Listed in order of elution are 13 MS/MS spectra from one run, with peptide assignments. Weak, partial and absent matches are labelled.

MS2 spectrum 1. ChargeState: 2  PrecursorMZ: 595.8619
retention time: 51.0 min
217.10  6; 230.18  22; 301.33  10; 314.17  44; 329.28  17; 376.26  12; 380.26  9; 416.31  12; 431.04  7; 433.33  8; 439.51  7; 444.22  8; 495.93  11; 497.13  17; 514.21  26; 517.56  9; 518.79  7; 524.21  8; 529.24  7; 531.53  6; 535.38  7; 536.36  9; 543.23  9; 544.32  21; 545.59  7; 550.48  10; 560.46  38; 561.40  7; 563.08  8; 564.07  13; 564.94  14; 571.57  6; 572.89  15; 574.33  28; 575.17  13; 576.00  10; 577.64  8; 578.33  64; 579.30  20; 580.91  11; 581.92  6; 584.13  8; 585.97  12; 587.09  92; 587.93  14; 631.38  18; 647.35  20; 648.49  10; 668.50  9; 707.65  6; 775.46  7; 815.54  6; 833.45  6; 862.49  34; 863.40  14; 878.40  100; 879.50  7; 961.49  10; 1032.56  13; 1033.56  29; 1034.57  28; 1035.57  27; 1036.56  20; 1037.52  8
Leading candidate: (tmt)-VSQSPSK(tmt)
Posterior probability: 95%
Formula: C46[13C]8H93N11[15N]2O16
Share of listed intensity explained: 30%
Protein match: Syntaxin-18 (STX18, Q9P2W9)
Ion assignments: 587.09 precursor-H2O²⁺ | 560.46 y3 | 862.49 y6 | 544.32 b3 | 647.35 y4 | 631.38 b4 | 329.28 b1 | 863.40 y6 M+1 | 376.26 y1 | 416.31 b2 | 648.49 y4 M+1 | 301.33 a1 | 561.40 y3 M+1 | 775.46 y5 | 815.54 b6

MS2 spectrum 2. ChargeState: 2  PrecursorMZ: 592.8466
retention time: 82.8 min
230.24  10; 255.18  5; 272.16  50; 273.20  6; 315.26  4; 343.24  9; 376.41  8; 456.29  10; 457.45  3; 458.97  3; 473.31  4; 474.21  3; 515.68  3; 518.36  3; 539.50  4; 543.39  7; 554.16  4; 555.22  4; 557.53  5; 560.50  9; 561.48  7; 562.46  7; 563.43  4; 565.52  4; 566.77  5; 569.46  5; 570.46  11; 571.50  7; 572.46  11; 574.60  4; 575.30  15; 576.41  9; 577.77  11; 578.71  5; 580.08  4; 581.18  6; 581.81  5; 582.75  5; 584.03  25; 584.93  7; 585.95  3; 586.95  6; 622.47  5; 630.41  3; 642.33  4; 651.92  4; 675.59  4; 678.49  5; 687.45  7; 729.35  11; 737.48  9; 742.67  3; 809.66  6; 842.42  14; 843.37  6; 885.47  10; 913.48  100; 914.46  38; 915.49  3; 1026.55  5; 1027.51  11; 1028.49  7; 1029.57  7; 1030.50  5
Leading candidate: (tmt)-LEQELPAR
Posterior probability: 40%
Could also be: (tmt)-LEQELAPR - 25%; other - 35%
These differ by one swap of neighbours.
Ion assignments for the leading candidate: 584.03 precursor-H2O²⁺ | 842.42 y7 or b5 | 572.46 a3 | 729.35 b4 | 456.29 y4 | 343.24 y3 or b1 | 315.26 a1 | 457.45 y4 M+1

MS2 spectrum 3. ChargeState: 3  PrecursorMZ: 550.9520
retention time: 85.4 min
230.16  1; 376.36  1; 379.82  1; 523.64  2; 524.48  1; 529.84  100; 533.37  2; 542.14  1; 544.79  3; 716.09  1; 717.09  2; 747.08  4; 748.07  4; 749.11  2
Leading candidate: (tmt)-DREMFGYM(ox)K(tmt)
Posterior probability: 70%
Could also be: (tmt)-DREM(ox)FGYMK(tmt) - 20%
Same sequence; the site is what is uncertain.
Ion assignments for the leading candidate: none made

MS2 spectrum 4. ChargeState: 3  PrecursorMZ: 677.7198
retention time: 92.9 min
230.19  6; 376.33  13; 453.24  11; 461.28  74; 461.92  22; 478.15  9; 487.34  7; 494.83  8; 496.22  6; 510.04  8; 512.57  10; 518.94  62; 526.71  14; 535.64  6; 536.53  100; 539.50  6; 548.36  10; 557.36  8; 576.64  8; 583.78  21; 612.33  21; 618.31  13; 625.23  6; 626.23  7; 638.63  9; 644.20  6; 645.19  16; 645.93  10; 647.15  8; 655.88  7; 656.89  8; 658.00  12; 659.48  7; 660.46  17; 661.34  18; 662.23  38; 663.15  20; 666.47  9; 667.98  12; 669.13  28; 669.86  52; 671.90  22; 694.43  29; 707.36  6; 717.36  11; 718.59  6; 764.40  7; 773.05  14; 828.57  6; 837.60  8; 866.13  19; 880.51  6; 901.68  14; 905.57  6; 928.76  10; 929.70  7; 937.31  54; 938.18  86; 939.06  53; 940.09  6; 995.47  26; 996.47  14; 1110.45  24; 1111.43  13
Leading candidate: (tmt)-ASVMVYDDTSK(tmt)K(tmt)
Posterior probability: 99%
Formula: C81[13C]12H154N17[15N]3O27S
Share of listed intensity explained: 30%
Protein match: Ena/VASP-like protein (EVL, Q9UI08)
Ion assignments: 461.28 y4²⁺ | 518.94 y5²⁺ | 995.47 b7 | 1110.45 b8 | 671.90 precursor-H2O³⁺ | 866.13 y11²⁺ | 996.47 b7 M+1 | 773.05 y9²⁺ | 376.33 y1 | 618.31 b4 | 1111.43 b8 M+1 | 658.00 y7²⁺ | 717.36 b5 | 576.64 y6²⁺ | 487.34 b3 | 880.51 b6 | 828.57 b11²⁺ | 707.36 y8²⁺

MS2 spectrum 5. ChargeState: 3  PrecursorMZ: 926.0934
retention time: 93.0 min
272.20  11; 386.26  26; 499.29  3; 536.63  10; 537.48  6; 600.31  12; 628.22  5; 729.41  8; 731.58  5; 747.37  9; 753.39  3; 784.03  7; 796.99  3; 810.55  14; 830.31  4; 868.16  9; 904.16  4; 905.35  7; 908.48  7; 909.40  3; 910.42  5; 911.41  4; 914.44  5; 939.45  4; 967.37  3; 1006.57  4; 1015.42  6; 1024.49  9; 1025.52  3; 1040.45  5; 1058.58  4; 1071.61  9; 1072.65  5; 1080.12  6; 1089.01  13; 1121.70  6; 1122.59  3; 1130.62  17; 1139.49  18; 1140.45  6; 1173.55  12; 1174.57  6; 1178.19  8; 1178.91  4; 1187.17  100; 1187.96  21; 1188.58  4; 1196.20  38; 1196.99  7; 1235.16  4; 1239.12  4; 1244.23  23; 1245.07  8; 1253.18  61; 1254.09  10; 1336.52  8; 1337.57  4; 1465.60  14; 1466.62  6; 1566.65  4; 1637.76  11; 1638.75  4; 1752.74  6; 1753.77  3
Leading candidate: (tmt)-QLEETNNDYETADGGYM(ox)TLNPR
Posterior probability: 99%
Formula: C113[13C]4H179N30[15N]O45S
Share of listed intensity explained: 73%
Protein match: Low affinity immunoglobulin gamma Fc region receptor II-a (FCGR2A, P12318)
Ion assignments: 1187.17 b19-H2O²⁺ | 1253.18 b20²⁺ | 1196.20 b19²⁺ | 386.26 y3 | 1244.23 b20-H2O²⁺ | 1139.49 y10 | 1130.62 b18-H2O²⁺ | 810.55 b12-H2O²⁺ | 1465.60 b10 | 1089.01 y19²⁺ or b17²⁺ | 1173.55 b8 | 600.31 y5 or b3 | 272.20 y2 | 1637.76 b12 | 747.37 y6 | 868.16 b13-H2O²⁺ | 1024.49 y9 | 1336.52 b9 | 905.35 b14²⁺ | 784.03 b11²⁺ | 1466.62 b10 M+1 | 1174.57 b8 M+1 | 1140.45 y10 M+1 | 1752.74 b13 | 1040.45 b7-H2O | 910.42 y7 | 1566.65 b11 | 1638.75 b12 M+1 | 1058.58 b7 | 1337.57 b9 M+1 | 830.31 b5 | 1753.77 b13 M+1 | 499.29 y4 | 1025.52 y9 M+1 | 967.37 y8

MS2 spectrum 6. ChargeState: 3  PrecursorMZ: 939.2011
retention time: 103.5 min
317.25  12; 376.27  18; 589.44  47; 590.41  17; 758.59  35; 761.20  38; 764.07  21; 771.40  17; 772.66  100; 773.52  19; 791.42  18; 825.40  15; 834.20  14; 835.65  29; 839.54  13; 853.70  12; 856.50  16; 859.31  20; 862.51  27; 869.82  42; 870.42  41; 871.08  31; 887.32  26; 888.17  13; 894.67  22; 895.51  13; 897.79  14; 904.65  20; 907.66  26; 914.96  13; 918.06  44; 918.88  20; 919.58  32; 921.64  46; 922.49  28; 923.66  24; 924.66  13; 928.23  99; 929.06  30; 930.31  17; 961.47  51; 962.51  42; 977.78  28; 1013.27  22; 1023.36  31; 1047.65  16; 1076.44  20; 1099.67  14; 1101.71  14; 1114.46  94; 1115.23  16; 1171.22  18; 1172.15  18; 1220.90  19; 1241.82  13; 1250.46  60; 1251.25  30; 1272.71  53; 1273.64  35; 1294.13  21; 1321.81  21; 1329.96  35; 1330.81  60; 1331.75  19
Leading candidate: (tmt)-SPSNGVGSLASK(tmt)PVDVASDNVK(tmt)
Posterior probability: 99%
Formula: C113[13C]12H210N29[15N]3O40
Share of listed intensity explained: 49%
Protein match: Trimeric intracellular cation channel type B (TMEM38B, Q9NVV0)
Ion assignments: 772.66 b12²⁺ or y19³⁺ | 928.23 b15²⁺ | 1114.46 b19²⁺ | 1250.46 y21²⁺ | 1272.71 y10 | 961.47 y7 | 589.44 y3 | 870.42 b14²⁺ | 1273.64 y10 M+1 | 1023.36 y16²⁺ | 977.78 b16²⁺ | 862.51 y6 | 894.67 y13²⁺ | 1013.27 b17²⁺ | 1076.44 y8 | 859.31 y12²⁺ | 1220.90 b21²⁺ | 791.42 y5 | 1171.22 b20²⁺ | 376.27 y1 | 590.41 y3 M+1 | 771.40 b6 | 1047.65 b18-H2O²⁺ | 834.20 y21³⁺ | 1099.67 b10 | 317.25 b1

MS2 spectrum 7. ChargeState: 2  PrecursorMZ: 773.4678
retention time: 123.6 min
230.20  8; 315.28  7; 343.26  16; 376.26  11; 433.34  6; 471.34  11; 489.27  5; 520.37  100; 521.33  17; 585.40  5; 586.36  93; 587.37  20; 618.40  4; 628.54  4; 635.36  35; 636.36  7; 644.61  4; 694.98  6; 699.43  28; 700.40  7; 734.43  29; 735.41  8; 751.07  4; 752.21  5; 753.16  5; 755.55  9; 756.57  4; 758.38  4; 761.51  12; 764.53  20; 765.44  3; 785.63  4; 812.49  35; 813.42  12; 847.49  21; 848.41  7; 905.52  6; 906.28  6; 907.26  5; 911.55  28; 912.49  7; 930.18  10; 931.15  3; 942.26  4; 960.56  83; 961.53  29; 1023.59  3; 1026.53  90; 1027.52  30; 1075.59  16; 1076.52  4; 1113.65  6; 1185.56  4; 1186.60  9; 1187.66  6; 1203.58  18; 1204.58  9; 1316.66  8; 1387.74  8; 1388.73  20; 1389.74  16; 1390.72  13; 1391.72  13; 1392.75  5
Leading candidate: (tmt)-IQDLLVDSGK(tmt)
Posterior probability: 99%
Formula: C63[13C]8H122N14[15N]2O21
Share of listed intensity explained: 80%
Protein match: Tumor necrosis factor receptor superfamily member 10A (TNFRSF10A, O00220)
Ion assignments: 520.37 y3 | 586.36 b3 | 1026.53 b7 | 960.56 y7 | 635.36 y4 | 812.49 b5 | 1027.52 b7 M+1 | 734.43 y5 | 961.53 y7 M+1 | 911.55 b6 | 699.43 b4 | 847.49 y6 | 587.37 b3 M+1 | 764.53 precursor-H2O²⁺ | 1203.58 y9 | 521.33 y3 M+1 | 1075.59 y8 | 343.26 b1 | 813.42 b5 M+1 | 471.34 b2 | 376.26 y1 | 1186.60 y9-NH3 | 1204.58 y9 M+1 | 735.41 y5 M+1 | 848.41 y6 M+1 | 700.40 b4 M+1 | 636.36 y4 M+1 | 315.28 a1 | 912.49 b6 M+1 | 433.34 y2 | 1113.65 b8 | 1187.66 y9-NH3 M+1 | 1076.52 y8 M+1 | 618.40 y4-NH3 | 1185.56 y9-H2O

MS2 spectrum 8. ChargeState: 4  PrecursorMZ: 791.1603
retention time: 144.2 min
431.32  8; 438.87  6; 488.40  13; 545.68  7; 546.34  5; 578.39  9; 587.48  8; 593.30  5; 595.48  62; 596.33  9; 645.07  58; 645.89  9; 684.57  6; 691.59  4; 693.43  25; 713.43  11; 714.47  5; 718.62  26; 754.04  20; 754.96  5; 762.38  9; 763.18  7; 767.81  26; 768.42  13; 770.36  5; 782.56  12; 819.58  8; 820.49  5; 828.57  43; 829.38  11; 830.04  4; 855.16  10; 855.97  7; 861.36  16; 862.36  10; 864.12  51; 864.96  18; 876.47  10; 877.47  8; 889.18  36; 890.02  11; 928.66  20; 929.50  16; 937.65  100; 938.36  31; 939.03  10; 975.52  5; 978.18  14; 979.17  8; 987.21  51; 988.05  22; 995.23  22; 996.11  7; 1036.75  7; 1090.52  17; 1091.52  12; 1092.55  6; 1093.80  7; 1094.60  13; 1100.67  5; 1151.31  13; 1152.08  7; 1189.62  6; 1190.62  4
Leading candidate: (tmt)-LQLEYVDVVFANRPDPNTPMEETVR
Posterior probability: 99%
Formula: C137[13C]4H222N35[15N]O44S
Share of listed intensity explained: 60%
Protein match: Voltage-gated potassium channel subunit beta-2 (KCNAB2, Q13303)
Ion assignments: 937.65 y16²⁺ or b14²⁺ | 595.48 b8²⁺ | 645.07 y11²⁺ or b9²⁺ | 987.21 y17²⁺ | 864.12 y15²⁺ | 828.57 y14²⁺ | 889.18 b13²⁺ | 693.43 y12²⁺ | 995.23 b15²⁺ | 928.66 b14-H2O²⁺ or y16-H2O²⁺ | 1090.52 b7 | 861.36 y7 | 978.18 y17-H2O²⁺ | 1151.31 b18²⁺ | 1091.52 b7 M+1 | 713.43 b4 | 876.47 b5 | 862.36 y7 M+1 | 431.32 y7²⁺ | 587.48 y10²⁺ | 1036.75 y18²⁺ | 1189.62 b8 | 714.47 b4 M+1 | 1100.67 b17²⁺ | 975.52 b6 | 1190.62 b8 M+1

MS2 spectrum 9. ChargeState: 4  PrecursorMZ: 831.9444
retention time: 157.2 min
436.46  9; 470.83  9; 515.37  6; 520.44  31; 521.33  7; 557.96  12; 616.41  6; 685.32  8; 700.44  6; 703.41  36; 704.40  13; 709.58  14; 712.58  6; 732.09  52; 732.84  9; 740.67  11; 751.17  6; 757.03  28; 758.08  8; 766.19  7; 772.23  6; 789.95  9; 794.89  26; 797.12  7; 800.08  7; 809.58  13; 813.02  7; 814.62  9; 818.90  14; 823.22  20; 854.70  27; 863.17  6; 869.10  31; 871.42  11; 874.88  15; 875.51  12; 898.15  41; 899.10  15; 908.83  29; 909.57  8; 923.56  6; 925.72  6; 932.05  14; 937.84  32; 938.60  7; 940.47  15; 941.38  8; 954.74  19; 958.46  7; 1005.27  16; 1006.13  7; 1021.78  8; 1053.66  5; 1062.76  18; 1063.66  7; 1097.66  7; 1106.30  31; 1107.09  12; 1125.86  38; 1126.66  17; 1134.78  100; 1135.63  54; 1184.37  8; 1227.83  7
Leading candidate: (tmt)-EGSLSPASVGSDTLSDLGISSLQDGLALHIR
Posterior probability: 99%
Formula: C139[13C]4H239N38[15N]O51
Share of listed intensity explained: 43%
Protein match: Acetyl-CoA carboxylase 1 (ACACA, Q13085)
Ion assignments: 1134.78 y22²⁺ | 898.15 y17²⁺ | 703.41 b5 | 1106.30 y21²⁺ | 854.70 y16²⁺ | 954.74 y18²⁺ | 1062.76 y20²⁺ | 1005.27 y19²⁺ | 874.88 y26³⁺ | 940.47 b8-H2O | 818.90 y24³⁺ | 704.40 b5 M+1 | 809.58 b15²⁺ | 871.42 b7 | 740.67 y14²⁺ | 789.95 y23³⁺ | 1184.37 y23²⁺ | 941.38 b8-H2O M+1 | 685.32 b5-H2O | 958.46 b8 | 1227.83 y24²⁺ | 797.12 y15²⁺ | 616.41 b4 | 923.56 b17²⁺ | 1053.66 y20-H2O²⁺

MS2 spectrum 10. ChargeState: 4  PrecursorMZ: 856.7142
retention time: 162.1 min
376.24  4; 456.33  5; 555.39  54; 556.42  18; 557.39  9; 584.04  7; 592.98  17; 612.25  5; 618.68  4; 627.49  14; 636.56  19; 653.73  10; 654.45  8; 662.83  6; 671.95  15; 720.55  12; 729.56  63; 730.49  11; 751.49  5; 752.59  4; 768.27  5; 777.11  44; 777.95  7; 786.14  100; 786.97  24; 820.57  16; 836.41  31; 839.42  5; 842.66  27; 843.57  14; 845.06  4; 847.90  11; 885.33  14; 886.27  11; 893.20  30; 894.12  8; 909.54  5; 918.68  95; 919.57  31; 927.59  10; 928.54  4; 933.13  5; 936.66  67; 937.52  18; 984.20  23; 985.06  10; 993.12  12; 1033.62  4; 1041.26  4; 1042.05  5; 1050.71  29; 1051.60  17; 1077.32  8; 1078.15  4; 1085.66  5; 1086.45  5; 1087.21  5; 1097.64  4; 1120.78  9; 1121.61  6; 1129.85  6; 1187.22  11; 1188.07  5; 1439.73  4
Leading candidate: (tmt)-LLVPVNDADSADISTLLDASATLEEGHAK(tmt)
Posterior probability: 99%
Formula: C143[13C]8H249N35[15N]2O52
Share of listed intensity explained: 67%
Protein match: Tumor necrosis factor receptor superfamily member 10D (TNFRSF10D, Q9UBN6)
Ion assignments: 786.14 y13²⁺ | 918.68 b16-H2O²⁺ | 936.66 y16²⁺ | 729.56 y12²⁺ | 555.39 b3 | 777.11 b13²⁺ | 893.20 y15²⁺ | 1050.71 y18²⁺ | 842.66 y14²⁺ | 984.20 b17²⁺ or y17-H2O²⁺ | 636.56 y10²⁺ | 556.42 b3 M+1 | 592.98 y9²⁺ | 820.57 b14²⁺ | 671.95 y11²⁺ | 627.49 b10²⁺ or y10-H2O²⁺ | 993.12 y17²⁺ | 720.55 b12²⁺ or y12-H2O²⁺ | 1187.22 y21²⁺ | 927.59 b16²⁺ or y16-H2O²⁺ | 1120.78 b20²⁺ or y20-H2O²⁺ | 1129.85 y20²⁺ | 751.49 b5 | 456.33 b2 | 1033.62 b8-H2O | 376.24 y1

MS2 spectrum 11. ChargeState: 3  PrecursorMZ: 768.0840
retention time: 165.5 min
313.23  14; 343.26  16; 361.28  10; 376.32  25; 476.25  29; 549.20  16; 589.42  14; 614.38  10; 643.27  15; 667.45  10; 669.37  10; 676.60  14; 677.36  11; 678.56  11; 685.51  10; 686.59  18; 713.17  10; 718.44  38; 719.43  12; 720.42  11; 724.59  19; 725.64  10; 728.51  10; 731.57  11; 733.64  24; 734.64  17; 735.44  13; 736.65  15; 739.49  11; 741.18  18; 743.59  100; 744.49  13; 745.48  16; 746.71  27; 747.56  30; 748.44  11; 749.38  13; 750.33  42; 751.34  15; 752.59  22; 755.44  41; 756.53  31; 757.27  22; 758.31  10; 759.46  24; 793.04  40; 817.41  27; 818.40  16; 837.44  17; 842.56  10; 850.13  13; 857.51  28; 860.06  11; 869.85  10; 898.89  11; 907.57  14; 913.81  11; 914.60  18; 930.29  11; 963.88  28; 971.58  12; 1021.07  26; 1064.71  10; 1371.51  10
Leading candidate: (tmt)-LPPEVANFM(ox)QLVELDVSR
Posterior probability: 99%
Formula: C100[13C]4H169N24[15N]O31S
Share of listed intensity explained: 35%
Protein match: Protein scribble homolog (SCRIB, Q14160)
Ion assignments: 743.59 b11²⁺ | 793.04 b12²⁺ | 718.44 y6 | 747.56 b5-H2O | 476.25 y4 | 857.51 b13²⁺ | 817.41 y7 | 1021.07 b16²⁺ | 818.40 y7 M+1 | 343.26 b1 | 589.42 y5 | 719.43 y6 M+1 | 971.58 b15²⁺ or y17-H2O²⁺ | 748.44 b5-H2O M+1 | 1064.71 b17²⁺ | 361.28 y3

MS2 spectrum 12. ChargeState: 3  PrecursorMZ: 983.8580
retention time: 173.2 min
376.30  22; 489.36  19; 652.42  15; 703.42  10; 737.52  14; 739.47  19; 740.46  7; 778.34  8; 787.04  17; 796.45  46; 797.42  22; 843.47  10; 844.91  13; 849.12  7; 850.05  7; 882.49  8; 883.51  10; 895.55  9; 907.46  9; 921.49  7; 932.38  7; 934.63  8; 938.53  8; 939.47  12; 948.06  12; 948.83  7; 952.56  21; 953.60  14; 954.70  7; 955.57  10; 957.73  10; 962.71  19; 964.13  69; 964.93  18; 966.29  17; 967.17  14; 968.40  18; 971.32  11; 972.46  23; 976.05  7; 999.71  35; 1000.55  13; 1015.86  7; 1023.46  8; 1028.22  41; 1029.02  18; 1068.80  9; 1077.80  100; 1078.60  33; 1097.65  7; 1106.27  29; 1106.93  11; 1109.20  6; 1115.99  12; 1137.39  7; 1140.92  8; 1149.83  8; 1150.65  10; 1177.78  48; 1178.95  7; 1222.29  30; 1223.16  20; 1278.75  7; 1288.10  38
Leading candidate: (tmt)-YETLEEDSNYVLQLAGVGSYLK(tmt)
Posterior probability: 90%
Formula: C128[13C]8H211N27[15N]2O43
Share of listed intensity explained: 56%
Protein match: Carbohydrate sulfotransferase 11 (CHST11, Q9NPF2)
Ion assignments: 1077.80 b17²⁺ | 964.13 b14²⁺ | 796.45 y5 | 1028.22 b16²⁺ | 1288.10 b21²⁺ | 999.71 b15²⁺ | 1222.29 b20-H2O²⁺ | 1106.27 b18²⁺ | 376.30 y1 | 797.42 y5 M+1 | 952.56 y7 | 489.36 y2 | 739.47 y4 | 787.04 b11²⁺ | 652.42 y3 | 953.60 y7 M+1 | 737.52 b10²⁺ | 843.47 b12²⁺ | 907.46 b13²⁺ | 895.55 y6 | 1023.46 y8 | 1149.83 b19²⁺ | 921.49 y15²⁺ | 740.46 y4 M+1 | 1278.75 b21-H2O²⁺

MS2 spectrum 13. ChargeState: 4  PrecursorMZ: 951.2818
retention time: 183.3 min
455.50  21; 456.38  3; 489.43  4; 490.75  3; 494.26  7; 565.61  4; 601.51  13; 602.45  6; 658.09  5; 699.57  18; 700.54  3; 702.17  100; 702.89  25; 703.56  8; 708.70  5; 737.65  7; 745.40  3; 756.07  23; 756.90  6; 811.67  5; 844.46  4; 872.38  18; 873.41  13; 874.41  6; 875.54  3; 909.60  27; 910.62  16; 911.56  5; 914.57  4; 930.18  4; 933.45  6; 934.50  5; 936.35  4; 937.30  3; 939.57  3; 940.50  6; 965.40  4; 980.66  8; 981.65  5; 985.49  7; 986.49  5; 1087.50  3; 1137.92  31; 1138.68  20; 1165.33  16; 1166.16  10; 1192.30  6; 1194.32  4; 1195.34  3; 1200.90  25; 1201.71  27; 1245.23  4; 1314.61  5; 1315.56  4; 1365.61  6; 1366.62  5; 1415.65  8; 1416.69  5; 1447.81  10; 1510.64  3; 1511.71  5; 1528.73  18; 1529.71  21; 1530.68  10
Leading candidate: (tmt)-TEADVEQQALTLPDLAEQFAPPDIAPPLLIK(tmt)
Posterior probability: 90%
Formula: C168[13C]8H283N37[15N]2O53
Share of listed intensity explained: 57%
Protein match: Phosphatidylinositol 3-kinase regulatory subunit alpha (PIK3R1, P27986)
Ion assignments: 702.17 y11²⁺ | 1137.92 y19²⁺ | 909.60 y6 | 1201.71 b9 | 1200.90 b20²⁺ | 455.50 y6²⁺ | 1529.71 y26²⁺ | 1528.73 b12 | 910.62 y6 M+1 | 1165.33 b19²⁺ | 601.51 b9²⁺ | 1415.65 b11 | 980.66 y7 | 985.49 b7-NH3 | 1511.71 b12-NH3 | 986.49 b7-NH3 M+1 | 981.65 y7 M+1 | 1416.69 b11 M+1 | 1314.61 b10 | 1194.32 y20²⁺ | 489.43 y2 | 1315.56 b10 M+1 | 745.40 b5 | 939.57 y15²⁺

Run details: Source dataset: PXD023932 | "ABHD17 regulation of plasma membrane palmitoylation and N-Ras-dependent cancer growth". Source organism: Homo sapiens. The study characterises ABD957, a selective covalent inhibitor of ABHD17 depalmitoylases, and its effects on N-Ras and proteome-wide protein palmitoylation in NRAS-mutant acute myeloid leukemia cells. OCI-AML3 cells were treated with inhibitors (for example ABD957 or Palmostatin M) and metabolically labelled in situ with the alkyne fatty acid probe 17-ODYA. Labelled proteins were then enriched and quantified by LC-MS. Conditions of this sample: strain: OCI-AML3; material: cells. The proteins had been digested by trypsin. Peptides were fragmented with CID. Fragment masses are of low resolution, good to about 0.5 m/z.